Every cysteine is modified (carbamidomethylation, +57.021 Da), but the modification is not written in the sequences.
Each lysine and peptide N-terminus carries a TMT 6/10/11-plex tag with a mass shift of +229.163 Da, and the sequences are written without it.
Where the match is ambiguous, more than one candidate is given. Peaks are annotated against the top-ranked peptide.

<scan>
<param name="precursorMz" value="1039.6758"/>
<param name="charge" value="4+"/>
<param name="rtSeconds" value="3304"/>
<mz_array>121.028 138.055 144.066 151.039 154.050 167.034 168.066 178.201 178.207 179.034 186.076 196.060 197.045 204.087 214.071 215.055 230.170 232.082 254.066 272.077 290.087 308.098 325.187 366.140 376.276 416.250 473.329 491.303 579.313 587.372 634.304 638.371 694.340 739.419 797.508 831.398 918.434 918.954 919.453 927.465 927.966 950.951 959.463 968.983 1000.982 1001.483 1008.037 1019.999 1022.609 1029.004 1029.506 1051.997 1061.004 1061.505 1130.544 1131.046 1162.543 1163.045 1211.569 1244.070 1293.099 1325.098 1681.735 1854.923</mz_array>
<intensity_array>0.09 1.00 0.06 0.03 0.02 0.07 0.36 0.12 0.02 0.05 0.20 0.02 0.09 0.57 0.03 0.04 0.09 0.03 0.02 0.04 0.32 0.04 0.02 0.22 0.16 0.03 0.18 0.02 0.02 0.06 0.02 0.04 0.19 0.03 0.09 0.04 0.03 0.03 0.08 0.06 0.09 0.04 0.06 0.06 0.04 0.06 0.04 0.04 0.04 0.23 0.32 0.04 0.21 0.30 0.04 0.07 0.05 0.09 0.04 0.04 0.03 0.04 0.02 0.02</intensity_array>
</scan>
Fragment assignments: y1 +K = 376.276, y2 +D = 491.303, y3 +F = 638.371, y4 +T = 739.419, b1 +W = 416.250, b2 +Y = 579.313, b3 +D = 694.340, b4 +H = 831.398, b5 +S = 918.434, HexNAc fragment = 138.055, HexNAc fragment = 144.066, HexNAc-2H2O = 168.066, HexNAc-H2O = 186.076, HexNAc = 204.087, NeuGc-H2O = 290.087, NeuGc = 308.098, HexHexNAc = 366.140, Y0++ = 959.463, Y1++ = 1061.004, Y2++ = 1162.543, whole tag = 230.170, Y1++ iso1 = 1061.505, Y2++ iso1 = 1163.045
Sequence: WYDHSN(+2236.76)M(+15.99)TFDK at M+1
P(correct): 90%
Explained intensity: 62%
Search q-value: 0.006
Source protein: CD302 antigen (Cd302, Q9DCG2)
Protein's organism: Mus musculus
Precursor neutral mass: 4154.674 Da (M+1 peak)
Stretches of unproven order: N6-M7

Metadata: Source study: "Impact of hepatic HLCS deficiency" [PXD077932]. The sample was obtained from Mus musculus. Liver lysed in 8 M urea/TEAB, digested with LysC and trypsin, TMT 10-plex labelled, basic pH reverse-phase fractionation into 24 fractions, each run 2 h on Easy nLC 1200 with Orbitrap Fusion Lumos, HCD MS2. Experimental condition: run type: fraction series; material: liver; genotype: Hlcs floxed; time: 24 h fasted; tmt mix: eGFP-injected control and iCre-injected Hlcs liver knockout; fraction: 13. The proteins had been digested by trypsin. The spectra come from Orbitrap Fusion Lumos, and fragmentation was by HCD.